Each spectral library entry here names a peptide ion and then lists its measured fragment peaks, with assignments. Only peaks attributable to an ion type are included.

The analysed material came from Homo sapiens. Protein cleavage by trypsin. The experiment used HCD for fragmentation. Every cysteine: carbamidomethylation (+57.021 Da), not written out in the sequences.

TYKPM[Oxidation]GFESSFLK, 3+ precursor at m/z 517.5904
<peaks>
1158.5477; 20 <y10>
1140.5376; 3 <y10-18>
1094.5511; 10 <y10-64>
914.4634; 12 <y8>
857.4461; 5 <y7>
841.3894; 3 <b7>
725.3571; 38 <y12^2>
716.3575; 4 <y12-18^2>
710.3713; 36 <y6>
694.3203; 8 <b6>
692.3618; 8 <y6-18>
676.3174; 3 <b6-18>
643.8256; 80 <y11^2>
635.3188; 9 <y11-18^2 isotope>
634.8201; 8 <y11-18^2>
611.8259; 16 <y11-64^2>
581.3321; 29 <y5>
579.7783; 55 <y10^2>
570.7745; 5 <y10-18^2>
547.7800; 9 <y10-64^2>
496.5903; 3 <precursor-64^3 isotope>
496.2564; 3 <precursor-64^3>
494.2969; 8 <y4>
472.2602; 4 <b4-18>
430.2110; 3 <internal-KPM[Oxidation]G>
407.2644; 5 <y3>
375.2032; 5 <b3-18>
322.1401; 4 <internal-SSF>
302.1165; 3 <internal-PM[Oxidation]G>
292.1650; 14 <internal-YK>
265.1180; 13 <b2>
260.1966; 15 <y2>
247.1074; 4 <b2-18>
245.0950; 6 <internal-PM[Oxidation]>
242.1857; 3 <y2-18>
237.1232; 100 <a2>
147.1127; 26 <y1>
136.0757; 18 <imm Y>
130.0862; 11 <y1-17>
129.1023; 67 <y1-18>
120.0809; 51 <imm F>
</peaks>
Chance of being right: 99%

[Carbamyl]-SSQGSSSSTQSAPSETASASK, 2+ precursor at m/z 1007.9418
<peaks>
1525.6798; 10 <y16>
1438.6609; 13 <y15>
1351.6316; 18 <y14>
1264.5950; 14 <y13>
1163.5471; 5 <y12>
1146.5304; 4 <y12-17>
1067.4196; 3 <b11>
1035.4939; 36 <y11>
948.4637; 30 <y10>
942.9242; 4 <y20^2>
933.9088; 3 <y20-18^2>
877.4244; 100 <y9>
859.4122; 4 <y9-18>
733.2763; 3 <b8-18>
693.3381; 4 <y7>
646.2423; 5 <b7-18>
577.2181; 3 <b6>
564.2986; 13 <y6>
559.2098; 10 <b6-18>
490.1906; 11 <b5>
472.1813; 3 <b5-18>
463.2531; 6 <y5>
403.1591; 19 <b4>
392.2145; 14 <y4>
328.1243; 3 <b3-18>
305.1815; 4 <y3>
273.1202; 4 <internal-SQG>
234.1450; 10 <y2>
216.0983; 4 <internal-SQ>
</peaks>
Chance of being right: 99%

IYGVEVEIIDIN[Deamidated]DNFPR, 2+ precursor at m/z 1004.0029
<peaks>
1574.7784; 10 <y13>
1445.7362; 15 <y12>
1346.6545; 27 <y11>
1328.6450; 4 <y11-18>
1217.6188; 29 <y10>
1131.5913; 12 <b10>
1104.5297; 64 <y9>
1016.5709; 7 <b9>
991.4470; 70 <y8>
903.4830; 35 <b8>
876.4197; 53 <y7>
790.3986; 33 <b7>
763.3354; 100 <y6>
661.3564; 15 <b6>
648.3083; 30 <y5>
562.2865; 18 <b5>
544.2770; 10 <b5-18>
533.2831; 38 <y4>
471.2450; 8 <internal-EVEI>
449.2031; 17 <internal-YGVE>
433.2444; 9 <b4>
419.2392; 7 <y3>
405.2491; 23 <a4>
385.2076; 5 <internal-GVEV>
358.1626; 4 <internal-EVE>
342.2025; 6 <internal-VEI>
334.1754; 31 <b3>
320.1591; 9 <internal-YGV>
286.1404; 8 <internal-GVE>
277.1549; 21 <b2>
272.1716; 30 <y2>
249.1593; 23 <a2>
229.1180; 11 <internal-VE>
221.0919; 5 <internal-YG>
175.1187; 5 <y1>
157.0969; 6 <internal-GV>
136.0756; 23 <imm Y>
129.1021; 10 <internal-GV-28>
120.0805; 4 <imm F>
</peaks>
Chance of being right: 99%

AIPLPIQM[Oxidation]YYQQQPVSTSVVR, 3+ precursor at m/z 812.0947
<peaks>
1334.6852; 4 <b11>
1206.6318; 4 <b10>
1100.6105; 7 <y10>
1043.5585; 3 <b9>
1020.5119; 8 <y17^2>
972.5453; 14 <y9>
844.4886; 100 <y8>
747.4314; 4 <y7>
696.3744; 4 <y12^2>
648.3689; 17 <y6>
561.3343; 5 <y5>
460.2902; 4 <y4>
422.7475; 15 <y8^2>
421.2809; 2 <internal-IPLP>
395.2643; 5 <b4>
282.1811; 13 <b3>
257.1243; 12 <internal-QQ>
211.1441; 11 <internal-IP>
197.1287; 4 <internal-PV>
185.1283; 7 <b2>
183.1490; 9 <internal-IP-28>
175.1189; 6 <y1>
169.1332; 5 <internal-PV-28>
</peaks>
Chance of being right: 99%